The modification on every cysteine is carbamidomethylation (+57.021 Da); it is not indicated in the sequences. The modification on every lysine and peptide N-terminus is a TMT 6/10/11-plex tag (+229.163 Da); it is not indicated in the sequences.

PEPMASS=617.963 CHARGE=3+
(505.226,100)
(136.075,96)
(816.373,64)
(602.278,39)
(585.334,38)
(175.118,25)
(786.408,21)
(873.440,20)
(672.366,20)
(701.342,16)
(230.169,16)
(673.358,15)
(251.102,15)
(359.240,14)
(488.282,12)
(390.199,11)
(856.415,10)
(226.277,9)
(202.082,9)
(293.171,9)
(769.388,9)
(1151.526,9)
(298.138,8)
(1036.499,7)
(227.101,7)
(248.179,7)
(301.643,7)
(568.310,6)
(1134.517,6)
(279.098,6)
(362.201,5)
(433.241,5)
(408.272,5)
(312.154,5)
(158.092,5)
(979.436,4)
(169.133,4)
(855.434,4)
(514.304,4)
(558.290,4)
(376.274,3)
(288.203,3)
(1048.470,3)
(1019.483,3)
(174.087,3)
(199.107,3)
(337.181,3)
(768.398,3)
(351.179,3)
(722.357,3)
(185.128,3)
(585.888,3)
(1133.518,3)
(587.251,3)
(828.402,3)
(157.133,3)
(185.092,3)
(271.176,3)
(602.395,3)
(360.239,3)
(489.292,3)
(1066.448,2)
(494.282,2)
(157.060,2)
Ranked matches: {"CDPVDYSNSPEALR": 0.99}
Modified residues: only the fixed ones
Elemental formula: C75[13C]4H123N20[15N]O28S
Theoretical neutral mass: 1850.8672 Da
Share of listed intensity explained: 86%
Cleavages seen: 13 of 13
Species: Homo sapiens
Residues the ladder does not order: none
What each peak is: 136.075 (immonium Y); 157.133 (int(AL-28)); 158.092 (y_1-17); 174.087 (int(SN-28)); 175.118 (y_1); 185.092 (int(SP)); 185.128 (int(AL)); 199.107 (int(PE-28)); 202.082 (int(SN)); 227.101 (int(PE)); 230.169 (cleaved tag); 251.102 (int(YS)); 271.176 (y_2-17); 279.098 (int(DY)); 288.203 (y_2); 293.171 (y_5^2); 298.138 (int(PEA)); 312.154 (int(DPV)); 359.240 (y_3); 362.201 (a_1); 390.199 (b_1); 488.282 (y_4); 505.226 (b_2); 568.310 (y_5-17); 585.334 (y_5); 602.278 (b_3); 672.366 (y_6); 701.342 (b_4); 768.398 (y_7-18); 769.388 (y_7-17); 786.408 (y_7); 816.373 (b_5); 855.434 (y_8-18); 856.415 (y_8-17); 873.440 (y_8); 979.436 (b_6); 1019.483 (y_9-17); 1036.499 (y_9); 1133.518 (y_10-18); 1151.526 (y_10)

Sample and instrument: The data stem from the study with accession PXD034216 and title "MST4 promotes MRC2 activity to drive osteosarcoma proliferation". Sample origin: Homo sapiens. The digestion used trypsin. Instrument used: Orbitrap Fusion. Fragmentation used: HCD.